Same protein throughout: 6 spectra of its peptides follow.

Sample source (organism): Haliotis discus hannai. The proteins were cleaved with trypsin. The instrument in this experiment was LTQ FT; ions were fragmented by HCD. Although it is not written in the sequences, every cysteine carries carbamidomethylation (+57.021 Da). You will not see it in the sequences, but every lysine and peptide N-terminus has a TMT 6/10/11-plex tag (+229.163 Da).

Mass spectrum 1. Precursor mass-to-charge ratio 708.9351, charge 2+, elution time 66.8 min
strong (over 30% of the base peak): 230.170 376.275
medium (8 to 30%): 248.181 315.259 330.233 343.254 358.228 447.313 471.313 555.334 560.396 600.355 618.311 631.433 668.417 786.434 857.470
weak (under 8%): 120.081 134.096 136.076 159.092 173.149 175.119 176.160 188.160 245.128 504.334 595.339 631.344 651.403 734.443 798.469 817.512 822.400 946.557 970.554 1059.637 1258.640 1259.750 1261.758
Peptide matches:
- QLEWALAK	almost certain
Fragment ions: 230.17 tag ion; 376.28 y1; 358.23 b1; 447.31 y2; 600.36 b3; 857.47 b5; 631.43 y4; 560.40 y3; 330.23 a1; 471.31 b2; 786.43 b4; 817.51 y5; 970.55 b6; 159.09 W immonium; 1059.64 y7; 946.56 y6

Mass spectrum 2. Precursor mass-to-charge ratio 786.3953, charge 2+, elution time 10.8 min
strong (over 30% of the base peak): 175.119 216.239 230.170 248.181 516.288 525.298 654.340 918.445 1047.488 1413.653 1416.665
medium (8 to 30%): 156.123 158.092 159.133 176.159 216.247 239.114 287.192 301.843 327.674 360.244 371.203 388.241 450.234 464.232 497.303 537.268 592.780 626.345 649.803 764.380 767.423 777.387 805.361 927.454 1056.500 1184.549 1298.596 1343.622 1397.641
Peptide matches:
- GTHELCEQNVR	almost certain
Fragment ions: 230.17 tag ion; 654.34 b4; 175.12 y1; 918.45 y7; 525.30 b3; 516.29 y4; 1047.49 y8; 767.42 b5; 1184.55 b8; 287.19 b1; 360.24 a2; 388.24 b2; 805.36 y6; 497.30 a3; 626.35 a4; 464.23 b6(2+); 592.78 b8(2+); 927.45 b6; 649.80 b9(2+); 371.20 y3-17; 239.11 int. TH; 1056.50 b7; 158.09 y1-17; 777.39 prec-18(2+); 1298.60 b9

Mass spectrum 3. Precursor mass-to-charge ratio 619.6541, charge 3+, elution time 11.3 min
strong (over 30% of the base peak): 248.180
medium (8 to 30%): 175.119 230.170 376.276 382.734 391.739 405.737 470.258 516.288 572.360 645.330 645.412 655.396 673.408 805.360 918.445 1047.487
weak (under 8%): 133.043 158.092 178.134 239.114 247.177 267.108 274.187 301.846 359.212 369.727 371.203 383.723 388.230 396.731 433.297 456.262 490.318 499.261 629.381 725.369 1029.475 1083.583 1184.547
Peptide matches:
- ITAGTHELCEQNVR	almost certain
Fragment ions: 918.45 y7; 805.36 y6; 175.12 y1; 1047.49 y8; 673.41 b5; 230.17 tag ion; 470.26 b7(2+); 645.41 a5; 405.74 b6(2+); 516.29 y4; 645.33 y5; 655.40 b5-18; 572.36 b4; 388.23 y3; 158.09 y1-17; 133.04 C(cam) immonium; 499.26 y4-17; 239.11 int. TH; 274.19 y2; 267.11 int. HE; 396.73 b6-18(2+); 371.20 y3-17; 1029.48 y8-18; 1184.55 y9

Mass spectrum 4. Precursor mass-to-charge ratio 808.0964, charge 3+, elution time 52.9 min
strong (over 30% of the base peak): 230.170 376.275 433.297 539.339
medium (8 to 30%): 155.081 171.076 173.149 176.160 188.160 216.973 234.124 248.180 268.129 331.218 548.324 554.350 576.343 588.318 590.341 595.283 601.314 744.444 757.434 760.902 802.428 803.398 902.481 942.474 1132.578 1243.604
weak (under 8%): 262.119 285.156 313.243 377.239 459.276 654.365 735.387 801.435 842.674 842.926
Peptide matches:
- TQEFSKPEDTFDYK	almost certain
Fragment ions: 230.17 tag ion; 539.34 y2; 376.28 y1; 760.90 b9(2+); 1243.60 y8; 902.48 y5; 942.47 b12(2+); 588.32 b3; 590.34 b6(2+); 331.22 b1; 735.39 b4; 654.37 y3; 459.28 b2; 801.44 y4

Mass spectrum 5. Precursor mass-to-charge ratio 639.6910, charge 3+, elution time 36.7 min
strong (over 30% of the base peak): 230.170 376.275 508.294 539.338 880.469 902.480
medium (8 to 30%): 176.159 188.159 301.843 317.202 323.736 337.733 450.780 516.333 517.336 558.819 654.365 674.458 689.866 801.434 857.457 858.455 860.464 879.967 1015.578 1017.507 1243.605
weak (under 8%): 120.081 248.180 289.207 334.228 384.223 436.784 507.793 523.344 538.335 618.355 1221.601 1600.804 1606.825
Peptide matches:
- SKPEDTFDYK	almost certain
Fragment ions: 230.17 tag ion; 539.34 y2; 508.29 b5(2+); 376.28 y1; 902.48 y5; 689.87 b8(2+); 654.37 y3; 1243.61 y8; 317.20 b1; 337.73 b2(2+); 450.78 b4(2+); 801.43 y4; 674.46 b2; 1017.51 y6; 558.82 b6(2+); 1015.58 b5; 120.08 F immonium; 289.21 a1

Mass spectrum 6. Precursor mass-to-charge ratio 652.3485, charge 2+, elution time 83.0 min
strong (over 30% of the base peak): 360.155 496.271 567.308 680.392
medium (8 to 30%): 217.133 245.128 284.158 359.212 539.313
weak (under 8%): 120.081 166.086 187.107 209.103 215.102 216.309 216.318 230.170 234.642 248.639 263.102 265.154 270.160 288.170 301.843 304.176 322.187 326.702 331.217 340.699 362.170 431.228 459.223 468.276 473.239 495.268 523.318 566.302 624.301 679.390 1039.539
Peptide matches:
- EHAIPFDVF	almost certain
Fragment ions: 567.31 b3; 360.16 int. PFD; 680.39 b4; 496.27 b2; 217.13 int. PF-28; 539.31 a3; 245.13 int. PF; 359.21 b1; 187.11 int. DV-28; 120.08 F immonium; 468.28 a2; 166.09 y1; 230.17 tag ion; 459.22 int. PFDV; 265.15 y2; 340.70 b4(2+); 331.22 a1; 263.10 int. FD; 1039.54 b7; 215.10 int. DV; 209.10 int. HA; 624.30 y5; 473.24 y8(2+); 322.19 int. HAI; 362.17 y3-18

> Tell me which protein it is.
Hemocyanin type 1 (A0A7R6RYX0).